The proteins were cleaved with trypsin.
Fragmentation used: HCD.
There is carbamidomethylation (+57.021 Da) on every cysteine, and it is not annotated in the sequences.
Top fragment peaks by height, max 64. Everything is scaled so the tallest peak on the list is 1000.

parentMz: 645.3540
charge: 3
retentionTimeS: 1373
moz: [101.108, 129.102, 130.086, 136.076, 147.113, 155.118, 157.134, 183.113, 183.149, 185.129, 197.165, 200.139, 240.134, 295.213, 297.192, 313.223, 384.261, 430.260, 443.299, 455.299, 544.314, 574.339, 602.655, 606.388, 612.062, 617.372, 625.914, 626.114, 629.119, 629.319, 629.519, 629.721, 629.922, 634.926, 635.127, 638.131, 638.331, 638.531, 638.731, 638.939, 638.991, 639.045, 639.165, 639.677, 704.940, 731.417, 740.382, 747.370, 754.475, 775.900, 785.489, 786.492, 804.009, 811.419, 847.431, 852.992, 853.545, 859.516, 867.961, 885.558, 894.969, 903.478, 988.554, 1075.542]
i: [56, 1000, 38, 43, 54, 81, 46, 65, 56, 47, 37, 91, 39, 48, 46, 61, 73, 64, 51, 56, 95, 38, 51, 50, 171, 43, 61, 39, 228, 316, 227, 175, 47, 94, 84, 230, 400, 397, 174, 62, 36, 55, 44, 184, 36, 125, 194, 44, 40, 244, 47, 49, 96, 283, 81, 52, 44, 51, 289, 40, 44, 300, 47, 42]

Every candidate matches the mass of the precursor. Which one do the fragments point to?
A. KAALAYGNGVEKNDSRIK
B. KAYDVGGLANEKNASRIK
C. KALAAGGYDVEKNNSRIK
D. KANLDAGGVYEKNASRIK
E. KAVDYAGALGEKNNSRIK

Selected: C, KALAAGGYDVEKNNSRIK.

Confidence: confident
Peak labels: 147.11 [y1], 617.37 [y5], 731.42 [y6], 859.52 [y7], 430.26 [y7^2+], 988.55 [y8], 544.31 [y9^2+], 740.38 [y13^2+], 775.90 [y14^2+], 811.42 [y15^2+], 867.96 [y16^2+], 903.48 [y17^2+], 602.66 [y17^3+], 200.14 [b2], 313.22 [b3], 384.26 [b4], 455.30 [b5], 847.43 [b9], 1075.54 [b11], 129.10 [y1-H2O], 130.09 [y1-NH3], 894.97 [y17-NH3^2+], 183.11 [b2-NH3], 295.21 [b3-H2O], 101.11 [a1], 639.68 [p-NH3^3+], 136.08 [immonium Y]